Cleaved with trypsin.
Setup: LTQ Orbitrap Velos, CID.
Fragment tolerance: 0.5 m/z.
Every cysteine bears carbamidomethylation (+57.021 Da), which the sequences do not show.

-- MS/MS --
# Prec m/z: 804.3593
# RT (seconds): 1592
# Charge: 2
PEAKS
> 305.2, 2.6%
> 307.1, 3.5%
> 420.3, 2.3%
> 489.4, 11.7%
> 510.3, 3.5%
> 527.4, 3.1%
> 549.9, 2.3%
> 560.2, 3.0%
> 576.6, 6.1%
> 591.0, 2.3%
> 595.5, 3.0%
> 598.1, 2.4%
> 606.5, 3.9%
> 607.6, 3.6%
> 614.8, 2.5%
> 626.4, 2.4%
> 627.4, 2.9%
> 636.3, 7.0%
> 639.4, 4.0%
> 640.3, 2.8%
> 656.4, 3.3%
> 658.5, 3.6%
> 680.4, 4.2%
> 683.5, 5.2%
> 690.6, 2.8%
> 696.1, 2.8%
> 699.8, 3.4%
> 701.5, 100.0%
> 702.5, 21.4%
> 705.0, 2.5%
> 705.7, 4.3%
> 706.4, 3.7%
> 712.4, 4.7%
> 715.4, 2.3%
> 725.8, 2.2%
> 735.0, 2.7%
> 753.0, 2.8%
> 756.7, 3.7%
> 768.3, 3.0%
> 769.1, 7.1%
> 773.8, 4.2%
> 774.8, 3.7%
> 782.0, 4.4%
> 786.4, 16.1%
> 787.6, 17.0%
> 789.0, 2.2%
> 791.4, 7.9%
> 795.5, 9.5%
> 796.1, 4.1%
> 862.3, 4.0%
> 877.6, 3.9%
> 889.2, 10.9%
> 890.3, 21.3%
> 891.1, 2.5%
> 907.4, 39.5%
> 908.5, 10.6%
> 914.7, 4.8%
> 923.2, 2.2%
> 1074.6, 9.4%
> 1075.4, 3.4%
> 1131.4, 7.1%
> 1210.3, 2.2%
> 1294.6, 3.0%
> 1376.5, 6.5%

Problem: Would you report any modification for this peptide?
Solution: No modifications to list.

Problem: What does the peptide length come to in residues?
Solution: Residues: 15.

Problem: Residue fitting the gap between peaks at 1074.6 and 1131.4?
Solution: Between the peaks lies a gap of 56.8, matching glycine (G), for which the residue mass is 57.0.

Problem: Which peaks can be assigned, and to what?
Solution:
489.4,y5
701.5,y7 +PD
1074.6,y10 +CNV
1131.4,y11 +G
1294.6,y12 +Y
712.4,y13^2 +E
907.4,b8
683.5,y7-18
791.4,b7-17
890.3,b8-17
795.5,precursor-18^2
702.5,y7 M+1
908.5,b8 M+1

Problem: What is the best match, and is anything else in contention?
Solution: LAEYGCNVPDGAEGR
Confidence: confident, 99%

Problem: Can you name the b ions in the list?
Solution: b8.

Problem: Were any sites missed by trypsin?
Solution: None.

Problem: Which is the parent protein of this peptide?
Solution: 1,3-beta-glucanosyltransferase (BN1708_001148, A0A0G4MHH6), residues 258 to 272 (other genes whose proteins hold it: 4).